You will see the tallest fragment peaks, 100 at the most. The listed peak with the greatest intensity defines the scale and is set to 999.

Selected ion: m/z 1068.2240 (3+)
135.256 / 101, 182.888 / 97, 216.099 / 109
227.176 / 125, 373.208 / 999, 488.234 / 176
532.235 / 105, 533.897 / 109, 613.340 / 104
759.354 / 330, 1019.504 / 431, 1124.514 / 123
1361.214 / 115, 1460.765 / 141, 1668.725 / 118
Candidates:
1) IIM[+15.9949]LGSAIDDNVANSIVSQLLFLAAEDPEK (prob. 60%)
Measured neutral mass: 3201.650 Da
Assigned peaks: {"216.099": "internal-SQ", "227.176": "b2", "373.208": "y3", "488.234": "y4", "613.340": "b6-H2O", "759.354": "y7", "1019.504": "y9", "1460.765": "y13"}

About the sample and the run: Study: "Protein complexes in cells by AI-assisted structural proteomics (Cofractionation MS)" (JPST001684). The material is from Bacillus subtilis subsp. subtilis str. 168. Experimental condition: strain: 168. The digestion used trypsin. The spectra were recorded on Q Exactive.